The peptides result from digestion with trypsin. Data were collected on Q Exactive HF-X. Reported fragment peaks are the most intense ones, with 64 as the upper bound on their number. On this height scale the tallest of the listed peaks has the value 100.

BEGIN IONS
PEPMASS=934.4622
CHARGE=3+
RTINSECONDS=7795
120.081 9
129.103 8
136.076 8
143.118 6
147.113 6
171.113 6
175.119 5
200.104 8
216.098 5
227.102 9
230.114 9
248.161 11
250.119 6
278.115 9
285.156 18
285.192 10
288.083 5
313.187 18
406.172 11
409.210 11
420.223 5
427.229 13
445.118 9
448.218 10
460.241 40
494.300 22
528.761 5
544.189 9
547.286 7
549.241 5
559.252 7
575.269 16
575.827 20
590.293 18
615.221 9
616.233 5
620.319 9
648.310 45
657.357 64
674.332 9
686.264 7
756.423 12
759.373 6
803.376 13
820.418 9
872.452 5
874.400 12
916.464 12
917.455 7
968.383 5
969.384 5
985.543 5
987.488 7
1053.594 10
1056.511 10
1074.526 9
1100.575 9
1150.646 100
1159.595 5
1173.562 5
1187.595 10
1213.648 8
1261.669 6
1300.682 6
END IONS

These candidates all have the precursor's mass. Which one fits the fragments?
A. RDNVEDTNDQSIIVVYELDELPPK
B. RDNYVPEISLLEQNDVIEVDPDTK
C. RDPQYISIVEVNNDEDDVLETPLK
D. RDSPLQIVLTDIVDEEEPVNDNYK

Option B. Looking at matched b and y ions, we get 2 for A, 14 for B, 2 for C and 2 for D.

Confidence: very high
Matched peaks:
- 129.103: y1-H2O
- 136.076: imm. Y
- 147.113: y1
- 248.161: y2
- 460.241: y4
- 528.761: b9-H2O^2
- 549.241: b4
- 575.269: y5
- 648.310: b5
- 674.332: y6
- 803.376: y7
- 874.400: b7
- 916.464: y8
- 987.488: b8
- 1056.511: b9-H2O
- 1074.526: b9
- 1187.595: b10
- 1300.682: b11